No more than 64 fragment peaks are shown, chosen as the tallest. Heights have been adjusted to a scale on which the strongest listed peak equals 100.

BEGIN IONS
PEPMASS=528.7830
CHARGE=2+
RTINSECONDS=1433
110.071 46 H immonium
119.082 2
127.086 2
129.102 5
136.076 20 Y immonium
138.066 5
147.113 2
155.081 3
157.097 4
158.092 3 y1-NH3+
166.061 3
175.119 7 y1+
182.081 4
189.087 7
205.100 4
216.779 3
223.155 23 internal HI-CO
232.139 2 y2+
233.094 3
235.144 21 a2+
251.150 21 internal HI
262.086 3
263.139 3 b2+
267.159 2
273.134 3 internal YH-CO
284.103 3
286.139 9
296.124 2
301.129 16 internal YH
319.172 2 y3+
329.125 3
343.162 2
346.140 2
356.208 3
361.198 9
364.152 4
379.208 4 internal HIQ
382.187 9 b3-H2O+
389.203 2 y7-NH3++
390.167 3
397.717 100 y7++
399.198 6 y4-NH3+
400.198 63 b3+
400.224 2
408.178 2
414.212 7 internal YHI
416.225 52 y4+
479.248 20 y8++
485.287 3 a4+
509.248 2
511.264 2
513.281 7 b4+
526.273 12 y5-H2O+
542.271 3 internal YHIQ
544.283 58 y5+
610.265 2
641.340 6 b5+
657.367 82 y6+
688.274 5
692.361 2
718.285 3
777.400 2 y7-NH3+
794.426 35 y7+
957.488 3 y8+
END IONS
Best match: VYHIQPSGR
Match probability: 99%
Molecular formula: C47H73N15O13
Calculated mass: 1055.5512 Da
Error: +0.2 ppm
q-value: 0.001
Species: Phaffia rhodozyma
Observed mass: 1055.551 Da
Order not shown by the fragments: none

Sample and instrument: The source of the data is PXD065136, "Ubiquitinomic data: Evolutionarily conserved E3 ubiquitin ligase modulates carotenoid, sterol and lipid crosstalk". Organism: Phaffia rhodozyma. Conditions of this sample: strain: CBS 6938; material: cells; time: 12 h culture; extract: K-ε-GG ubiquitin remnant peptide enrichment. Proteolytic enzyme: trypsin. Fragment spectra were generated by HCD and measured on Q Exactive HF-X.